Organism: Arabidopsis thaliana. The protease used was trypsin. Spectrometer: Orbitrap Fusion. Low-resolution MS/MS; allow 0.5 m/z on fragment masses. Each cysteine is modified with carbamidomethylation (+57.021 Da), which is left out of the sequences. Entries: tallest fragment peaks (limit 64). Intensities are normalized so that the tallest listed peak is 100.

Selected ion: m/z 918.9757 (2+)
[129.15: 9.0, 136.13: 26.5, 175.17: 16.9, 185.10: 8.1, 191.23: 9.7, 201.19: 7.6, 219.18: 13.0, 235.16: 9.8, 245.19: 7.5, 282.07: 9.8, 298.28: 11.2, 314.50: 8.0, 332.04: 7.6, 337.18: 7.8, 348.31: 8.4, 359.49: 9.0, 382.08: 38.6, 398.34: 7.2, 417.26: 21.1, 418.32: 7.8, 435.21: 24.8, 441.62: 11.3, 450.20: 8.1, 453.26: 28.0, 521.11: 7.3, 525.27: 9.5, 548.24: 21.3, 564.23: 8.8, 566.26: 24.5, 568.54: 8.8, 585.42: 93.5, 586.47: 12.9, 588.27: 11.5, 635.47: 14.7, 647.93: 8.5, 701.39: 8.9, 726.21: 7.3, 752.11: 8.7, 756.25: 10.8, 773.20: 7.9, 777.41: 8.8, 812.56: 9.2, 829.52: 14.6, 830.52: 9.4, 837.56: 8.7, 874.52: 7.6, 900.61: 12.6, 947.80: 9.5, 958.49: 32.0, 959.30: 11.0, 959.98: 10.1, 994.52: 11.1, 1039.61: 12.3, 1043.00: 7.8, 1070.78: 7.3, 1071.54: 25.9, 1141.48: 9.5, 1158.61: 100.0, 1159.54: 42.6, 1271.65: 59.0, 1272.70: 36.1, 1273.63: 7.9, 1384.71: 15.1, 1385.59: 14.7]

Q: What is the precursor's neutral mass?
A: (m/z − 1.00728) × 2 = 1835.937 Da.

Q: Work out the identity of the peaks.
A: 175.17 [y1 +R], 585.42 [y5], 829.52 [y7 +ED], 958.49 [y8 +E], 1071.54 [y9 +L], 1158.61 [y10 +S], 1271.65 [y11 +I], 1384.71 [y12 +L], 219.18 [b2 +SM], 382.08 [b3 +Y], 453.26 [b4 +A], 566.26 [b5 +L], 201.19 [b2-18], 435.21 [b4-18], 548.24 [b5-18], 191.23 [a2], 136.13 [immonium Y], 586.47 [y5+i], 830.52 [y7+i], 959.30 [y8+i], 1159.54 [y10+i], 1272.70 [y11+i], 1385.59 [y12+i]

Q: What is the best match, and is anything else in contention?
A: SMYALISLEEDPSLLR (prob. 99%)

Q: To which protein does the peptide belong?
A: Putative acyl-coenzyme A oxidase At3g06690 (At3g06690, P0CZ24), residues 115 to 130; it is shared, with other genes numbering 9.

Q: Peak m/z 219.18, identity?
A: m/z 219.18, ion b2, the first 2 residues (SM), charge 1+.